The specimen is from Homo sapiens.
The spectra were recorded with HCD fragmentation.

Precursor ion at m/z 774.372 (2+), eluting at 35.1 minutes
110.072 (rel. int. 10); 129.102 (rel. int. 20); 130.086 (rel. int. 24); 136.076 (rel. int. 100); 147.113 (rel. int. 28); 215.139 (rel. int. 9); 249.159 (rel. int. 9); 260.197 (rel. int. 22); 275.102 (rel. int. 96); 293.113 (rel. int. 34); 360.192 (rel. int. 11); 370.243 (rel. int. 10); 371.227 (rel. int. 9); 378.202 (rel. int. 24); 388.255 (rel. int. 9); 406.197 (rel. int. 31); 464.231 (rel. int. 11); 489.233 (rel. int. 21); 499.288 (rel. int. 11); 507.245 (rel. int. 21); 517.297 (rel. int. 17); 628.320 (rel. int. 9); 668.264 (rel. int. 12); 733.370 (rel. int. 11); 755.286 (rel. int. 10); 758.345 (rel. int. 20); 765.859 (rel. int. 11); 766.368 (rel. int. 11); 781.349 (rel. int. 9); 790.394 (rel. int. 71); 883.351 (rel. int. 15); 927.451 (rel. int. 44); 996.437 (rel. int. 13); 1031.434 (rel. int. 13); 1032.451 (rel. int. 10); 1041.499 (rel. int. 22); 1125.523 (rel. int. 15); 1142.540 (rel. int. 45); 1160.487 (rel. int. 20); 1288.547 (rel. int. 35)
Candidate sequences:
1) [Acetyl]-SYITNHGSEEQIK [confident, 99%]
Modified residues: acetylation on the N-terminus | Matched intensity: 90% | Organism: Homo sapiens | Measured neutral mass: 1546.729 Da | Order not shown by the fragments: S1-Y2, S8-E9
Peak identities:
110.072 (rel. int. 10) (imm H); 129.102 (rel. int. 20) (y1-H2O); 130.086 (rel. int. 24) (y1-NH3); 136.076 (rel. int. 100) (imm Y); 147.113 (rel. int. 28) (y1); 215.139 (rel. int. 9) (internal IT); 249.159 (rel. int. 9) (unassigned); 260.197 (rel. int. 22) (y2); 275.102 (rel. int. 96) (b2-H2O); 293.113 (rel. int. 34) (b2); 360.192 (rel. int. 11) (unassigned); 370.243 (rel. int. 10) (y3-H2O); 371.227 (rel. int. 9) (y3-NH3); 378.202 (rel. int. 24) (a3); 388.255 (rel. int. 9) (y3); 406.197 (rel. int. 31) (b3); 464.231 (rel. int. 11) (y8++); 489.233 (rel. int. 21) (b4-H2O); 499.288 (rel. int. 11) (y4-H2O); 507.245 (rel. int. 21) (b4); 517.297 (rel. int. 17) (y4); 628.320 (rel. int. 9) (y11++); 668.264 (rel. int. 12) (unassigned); 733.370 (rel. int. 11) (y6); 755.286 (rel. int. 10) (unassigned); 758.345 (rel. int. 20) (b6); 765.859 (rel. int. 11) (p-NH3++); 766.368 (rel. int. 11) (p-NH3++ 13C); 781.349 (rel. int. 9) (unassigned); 790.394 (rel. int. 71) (y7); 883.351 (rel. int. 15) (unassigned); 927.451 (rel. int. 44) (y8); 996.437 (rel. int. 13) (unassigned); 1031.434 (rel. int. 13) (b9); 1032.451 (rel. int. 10) (unassigned); 1041.499 (rel. int. 22) (y9); 1125.523 (rel. int. 15) (y10-NH3); 1142.540 (rel. int. 45) (y10); 1160.487 (rel. int. 20) (b10); 1288.547 (rel. int. 35) (b11)